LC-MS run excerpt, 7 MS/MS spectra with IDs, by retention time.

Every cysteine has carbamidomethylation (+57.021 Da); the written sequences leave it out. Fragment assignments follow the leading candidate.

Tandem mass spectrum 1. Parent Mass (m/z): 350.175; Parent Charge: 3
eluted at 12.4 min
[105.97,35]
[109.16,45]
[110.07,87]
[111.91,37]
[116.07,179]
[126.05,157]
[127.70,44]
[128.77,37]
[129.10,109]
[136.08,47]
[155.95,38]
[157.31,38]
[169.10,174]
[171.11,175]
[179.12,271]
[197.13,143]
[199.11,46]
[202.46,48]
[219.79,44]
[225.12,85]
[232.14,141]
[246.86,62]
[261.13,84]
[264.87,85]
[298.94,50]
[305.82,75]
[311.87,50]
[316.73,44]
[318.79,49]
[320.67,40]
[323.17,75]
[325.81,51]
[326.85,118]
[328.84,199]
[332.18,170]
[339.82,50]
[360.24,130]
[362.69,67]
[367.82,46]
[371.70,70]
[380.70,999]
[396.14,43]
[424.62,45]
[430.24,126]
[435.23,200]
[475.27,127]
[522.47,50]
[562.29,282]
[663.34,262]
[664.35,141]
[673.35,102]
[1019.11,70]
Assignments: 171.11: PT-CO internal, 197.13: VP internal, 199.11: PT internal, 232.14: y2, 261.13: a2, 323.17: y6-H2O++, 328.84: p-CH4SO+++, 332.18: y6++, 360.24: y3, 371.70: y7-H2O++, 380.70: y7++, 430.24: y8++, 475.27: y4, 562.29: y5, 663.34: y6
ID: [Acetyl]-M[Oxidation]VPTSDKGR [0.99]
Modifications: acetylation on the N-terminus and oxidation on M1
Chemical formula: C42H73N13O16S
Theoretical neutral mass: 1047.5019 Da

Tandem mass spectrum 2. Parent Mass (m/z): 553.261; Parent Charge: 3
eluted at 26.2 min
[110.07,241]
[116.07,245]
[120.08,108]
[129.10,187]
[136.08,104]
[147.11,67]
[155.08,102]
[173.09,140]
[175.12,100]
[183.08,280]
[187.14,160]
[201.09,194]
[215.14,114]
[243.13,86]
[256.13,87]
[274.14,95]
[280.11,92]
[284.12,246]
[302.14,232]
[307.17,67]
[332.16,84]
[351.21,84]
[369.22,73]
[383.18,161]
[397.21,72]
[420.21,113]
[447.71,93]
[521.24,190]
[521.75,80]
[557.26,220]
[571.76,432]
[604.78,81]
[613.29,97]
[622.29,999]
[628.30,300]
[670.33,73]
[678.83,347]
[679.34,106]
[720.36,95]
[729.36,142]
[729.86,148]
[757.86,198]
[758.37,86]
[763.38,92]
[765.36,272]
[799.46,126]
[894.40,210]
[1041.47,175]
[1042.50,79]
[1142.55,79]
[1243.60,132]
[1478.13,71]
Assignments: 110.07: immonium H, 116.07: a1, 120.08: immonium F, 173.09: a2, 175.12: y1, 183.08: b2-H2O, 187.14: TI-CO internal, 201.09: b2, 215.14: TI internal, 274.14: a3, 284.12: b3-H2O, 302.14: b3, 383.18: y6++, 397.21: b4-H2O, 420.21: y3, 447.71: y7++, 521.24: y8++, 557.26: y4, 571.76: y9++, 613.29: y10-H2O++, 622.29: y10++, 628.30: y5, 678.83: y11++, 757.86: y13++, 765.36: y6, 894.40: y7, 1041.47: y8
ID: [Acetyl]-TGTITTFEHAHNMR [0.99]
Modifications: acetylation on the N-terminus
Chemical formula: C70H108N22O23S
Theoretical neutral mass: 1656.7678 Da

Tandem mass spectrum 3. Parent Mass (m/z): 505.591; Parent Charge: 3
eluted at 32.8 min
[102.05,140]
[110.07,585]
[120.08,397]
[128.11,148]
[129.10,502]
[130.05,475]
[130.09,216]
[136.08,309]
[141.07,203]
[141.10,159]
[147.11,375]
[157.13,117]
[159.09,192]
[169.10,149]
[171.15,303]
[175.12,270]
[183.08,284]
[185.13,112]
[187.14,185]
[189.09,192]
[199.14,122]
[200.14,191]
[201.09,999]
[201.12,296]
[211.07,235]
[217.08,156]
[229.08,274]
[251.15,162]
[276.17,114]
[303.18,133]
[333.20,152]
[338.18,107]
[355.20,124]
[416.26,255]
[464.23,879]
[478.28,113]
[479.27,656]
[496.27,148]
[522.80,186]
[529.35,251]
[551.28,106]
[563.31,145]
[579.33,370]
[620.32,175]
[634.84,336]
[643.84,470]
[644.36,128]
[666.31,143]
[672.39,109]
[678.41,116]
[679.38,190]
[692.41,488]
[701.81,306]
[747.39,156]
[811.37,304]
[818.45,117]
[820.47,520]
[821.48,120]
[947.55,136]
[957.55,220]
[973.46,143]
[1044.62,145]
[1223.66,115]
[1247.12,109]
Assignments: 102.05: immonium E, 110.07: immonium H, 130.05: a1, 136.08: immonium Y, 175.12: y1, 189.09: ES-CO internal, 201.09: a2, 201.12: SI internal, 211.07: b2-H2O, 217.08: ES internal, 229.08: b2, 251.15: IH internal, 303.18: y2, 338.18: SIH internal, 416.26: y3, 479.27: y7++, 529.35: y4, 579.33: y9++, 634.84: y10-H2O++, 643.84: y10++, 679.38: y11++, 692.41: y5, 820.47: y6
ID: [Acetyl]-DAESIHQYLLQR [0.99]
Modifications: acetylation on the N-terminus
Chemical formula: C66H103N19O22
Theoretical neutral mass: 1513.7525 Da

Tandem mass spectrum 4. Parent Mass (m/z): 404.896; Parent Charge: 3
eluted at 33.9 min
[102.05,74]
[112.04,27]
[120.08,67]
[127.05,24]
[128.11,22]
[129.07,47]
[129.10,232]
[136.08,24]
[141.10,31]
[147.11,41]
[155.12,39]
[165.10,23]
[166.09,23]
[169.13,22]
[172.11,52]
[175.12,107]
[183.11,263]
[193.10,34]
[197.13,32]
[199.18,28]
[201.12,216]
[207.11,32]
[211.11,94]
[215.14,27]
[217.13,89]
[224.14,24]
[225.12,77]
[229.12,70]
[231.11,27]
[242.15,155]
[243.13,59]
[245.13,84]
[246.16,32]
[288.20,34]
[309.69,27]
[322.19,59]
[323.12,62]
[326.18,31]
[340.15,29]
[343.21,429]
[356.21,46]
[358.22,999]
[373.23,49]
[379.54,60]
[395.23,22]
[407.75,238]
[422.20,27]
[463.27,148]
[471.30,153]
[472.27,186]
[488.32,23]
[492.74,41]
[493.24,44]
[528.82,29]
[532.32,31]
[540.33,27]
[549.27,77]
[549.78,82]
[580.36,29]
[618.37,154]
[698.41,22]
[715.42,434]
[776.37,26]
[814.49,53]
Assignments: 102.05: immonium E, 120.08: immonium F, 129.07: a1, 169.13: VP-CO internal, 172.11: y3++, 175.12: y1, 197.13: VP internal, 201.12: EV-CO internal, 211.11: EV-H2O internal, 215.14: IE-CO internal, 217.13: PF-CO internal, 225.12: IE-H2O internal, 229.12: EV internal, 242.15: a2, 243.13: IE internal, 245.13: PF internal, 246.16: y2, 309.69: y5++, 326.18: y3-NH3, 343.21: y3, 358.22: y6++, 373.23: PFK internal, 407.75: y7++, 463.27: y8-H2O++, 471.30: y4, 472.27: y8++, 618.37: y5, 715.42: y6, 814.49: y7
ID: [Acetyl]-NIEVPFKPAR [0.99]
Modifications: acetylation on the N-terminus
Chemical formula: C56H89N15O15
Theoretical neutral mass: 1211.6663 Da

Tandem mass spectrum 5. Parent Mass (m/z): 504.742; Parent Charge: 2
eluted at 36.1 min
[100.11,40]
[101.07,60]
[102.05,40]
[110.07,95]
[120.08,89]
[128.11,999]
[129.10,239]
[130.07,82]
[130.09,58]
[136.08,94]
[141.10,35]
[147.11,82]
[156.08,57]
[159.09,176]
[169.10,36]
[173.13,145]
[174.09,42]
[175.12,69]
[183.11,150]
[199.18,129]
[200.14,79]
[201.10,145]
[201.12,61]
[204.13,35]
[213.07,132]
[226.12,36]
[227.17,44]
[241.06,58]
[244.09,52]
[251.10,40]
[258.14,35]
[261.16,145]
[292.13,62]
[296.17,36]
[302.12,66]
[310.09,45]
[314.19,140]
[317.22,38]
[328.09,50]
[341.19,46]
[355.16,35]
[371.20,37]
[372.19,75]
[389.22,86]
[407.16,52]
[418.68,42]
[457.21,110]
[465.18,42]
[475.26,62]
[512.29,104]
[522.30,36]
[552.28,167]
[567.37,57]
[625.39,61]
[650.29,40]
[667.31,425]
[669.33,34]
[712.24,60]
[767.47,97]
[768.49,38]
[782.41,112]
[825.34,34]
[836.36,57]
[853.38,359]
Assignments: 101.07: immonium Q, 128.11: a1, 129.10: y1-H2O, 130.09: y1-NH3, 136.08: immonium Y, 147.11: y1, 159.09: immonium W, 261.16: y2, 292.13: YQ internal, 302.12: WD internal, 314.19: a2, 371.20: y3-H2O, 372.19: y3-NH3, 389.22: y3, 407.16: DYQ internal, 418.68: y6-NH3++, 457.21: b3, 465.18: WDY internal, 552.28: y4, 650.29: y5-NH3, 667.31: y5, 836.36: y6-NH3, 853.38: y6
ID: [Acetyl]-IWDYQNK [0.99]
Modifications: acetylation on the N-terminus
Chemical formula: C47H65N11O14
Theoretical neutral mass: 1007.4712 Da

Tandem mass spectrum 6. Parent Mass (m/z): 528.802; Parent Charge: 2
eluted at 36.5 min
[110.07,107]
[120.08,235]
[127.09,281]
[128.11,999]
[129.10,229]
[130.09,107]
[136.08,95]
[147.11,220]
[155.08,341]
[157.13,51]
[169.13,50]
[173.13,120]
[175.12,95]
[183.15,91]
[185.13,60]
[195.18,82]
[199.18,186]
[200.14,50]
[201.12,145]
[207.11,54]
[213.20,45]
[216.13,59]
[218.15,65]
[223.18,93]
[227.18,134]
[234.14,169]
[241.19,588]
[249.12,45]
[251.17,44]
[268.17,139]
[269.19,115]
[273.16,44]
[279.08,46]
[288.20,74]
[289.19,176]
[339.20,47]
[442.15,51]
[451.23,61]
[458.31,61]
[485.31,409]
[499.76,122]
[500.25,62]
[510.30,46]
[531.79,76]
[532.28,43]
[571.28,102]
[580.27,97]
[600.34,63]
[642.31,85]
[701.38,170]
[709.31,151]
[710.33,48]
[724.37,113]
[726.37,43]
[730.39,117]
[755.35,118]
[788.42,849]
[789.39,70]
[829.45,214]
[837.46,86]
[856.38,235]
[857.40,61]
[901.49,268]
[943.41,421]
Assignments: 128.11: a1, 129.10: y1-H2O, 130.09: y1-NH3, 147.11: y1, 200.14: y2-H2O, 201.12: y2-NH3, 218.15: y2, 241.19: a2, 251.17: b2-H2O, 268.17: PVA internal, 269.19: b2, 289.19: y3, 339.20: PVAA internal, 485.31: y5, 600.34: y6, 701.38: y7, 788.42: y8, 901.49: y9
ID: [Acetyl]-LLSTDPVAAK [0.99]
Modifications: acetylation on the N-terminus
Chemical formula: C47H81N11O16
Theoretical neutral mass: 1055.5863 Da

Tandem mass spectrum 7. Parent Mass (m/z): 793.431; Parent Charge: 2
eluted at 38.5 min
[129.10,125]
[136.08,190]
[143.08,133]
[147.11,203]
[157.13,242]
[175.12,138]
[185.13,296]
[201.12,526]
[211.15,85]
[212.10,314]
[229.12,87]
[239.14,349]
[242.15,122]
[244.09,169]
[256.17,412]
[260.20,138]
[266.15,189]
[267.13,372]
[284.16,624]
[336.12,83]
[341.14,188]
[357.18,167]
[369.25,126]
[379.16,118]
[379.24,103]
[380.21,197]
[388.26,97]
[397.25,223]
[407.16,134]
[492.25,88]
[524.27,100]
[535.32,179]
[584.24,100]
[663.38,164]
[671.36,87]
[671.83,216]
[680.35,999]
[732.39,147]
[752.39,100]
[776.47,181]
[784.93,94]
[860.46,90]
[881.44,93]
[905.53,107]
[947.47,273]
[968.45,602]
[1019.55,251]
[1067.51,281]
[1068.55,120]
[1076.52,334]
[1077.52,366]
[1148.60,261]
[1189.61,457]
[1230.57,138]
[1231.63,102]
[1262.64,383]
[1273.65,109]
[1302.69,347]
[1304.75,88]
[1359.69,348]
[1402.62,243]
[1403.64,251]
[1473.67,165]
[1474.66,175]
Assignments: 129.10: y1-H2O, 143.08: a1, 147.11: y1, 201.12: y2-NH3, 256.17: a2, 266.15: b2-H2O, 267.13: b2-NH3, 284.16: b2, 357.18: QLD internal, 369.25: a3, 380.21: b3-NH3, 397.25: b3, 732.39: y7, 947.47: y9, 1076.52: y10, 1077.52: y10 M+1, 1189.61: y11, 1302.69: y12
ID: [Acetyl]-QLLLESQSQLDAAK [0.90]
Modifications: acetylation on the N-terminus
Chemical formula: C68H116N18O25
Theoretical neutral mass: 1584.8359 Da

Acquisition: Sample: Homo sapiens. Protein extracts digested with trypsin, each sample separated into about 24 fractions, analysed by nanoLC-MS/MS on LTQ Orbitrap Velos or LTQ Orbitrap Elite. Enzymatic digestion was performed using trypsin. Peptide fragmentation: HCD.